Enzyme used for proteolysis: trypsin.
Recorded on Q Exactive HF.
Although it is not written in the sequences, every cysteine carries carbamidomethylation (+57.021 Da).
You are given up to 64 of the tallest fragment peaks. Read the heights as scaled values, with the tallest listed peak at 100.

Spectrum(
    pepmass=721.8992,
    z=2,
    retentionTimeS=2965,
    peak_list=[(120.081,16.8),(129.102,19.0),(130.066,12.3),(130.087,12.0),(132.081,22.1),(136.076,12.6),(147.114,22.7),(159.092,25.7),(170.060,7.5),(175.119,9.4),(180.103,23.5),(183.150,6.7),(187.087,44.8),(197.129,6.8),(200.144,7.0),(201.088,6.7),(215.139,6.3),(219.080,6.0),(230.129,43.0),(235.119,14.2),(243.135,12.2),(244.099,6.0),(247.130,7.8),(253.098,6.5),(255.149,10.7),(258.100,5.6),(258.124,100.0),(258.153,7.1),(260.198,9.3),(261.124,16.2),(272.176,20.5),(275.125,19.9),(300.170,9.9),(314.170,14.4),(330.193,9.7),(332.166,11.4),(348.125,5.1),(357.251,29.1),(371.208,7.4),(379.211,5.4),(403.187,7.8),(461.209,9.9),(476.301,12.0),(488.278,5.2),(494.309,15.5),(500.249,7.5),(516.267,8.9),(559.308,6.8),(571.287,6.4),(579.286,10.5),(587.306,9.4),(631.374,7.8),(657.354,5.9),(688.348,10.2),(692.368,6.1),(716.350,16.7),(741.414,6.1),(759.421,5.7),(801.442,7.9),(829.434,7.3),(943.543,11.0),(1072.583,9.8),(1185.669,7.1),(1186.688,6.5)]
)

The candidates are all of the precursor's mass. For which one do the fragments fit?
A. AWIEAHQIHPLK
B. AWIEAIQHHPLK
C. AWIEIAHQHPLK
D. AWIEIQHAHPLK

Answer: B (AWIEAIQHHPLK). Count of matched b and y ions: 11 for A, 13 for B, 11 for C and 10 for D.

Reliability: 0.99
Assignments: 147.11 -> y1 | 260.20 -> y2 | 357.25 -> y3 | 494.31 -> y4 | 631.37 -> y5 | 759.42 -> y6 | 943.54 -> y8 | 1072.58 -> y9 | 1185.67 -> y10 | 258.12 -> b2 | 371.21 -> b3 | 500.25 -> b4 | 571.29 -> b5 | 129.10 -> y1-H2O | 130.09 -> y1-NH3 | 476.30 -> y4-H2O | 230.13 -> a2 | 314.17 -> internal IEA | 379.21 -> internal IQH | 516.27 -> internal IQHH | 159.09 -> imm W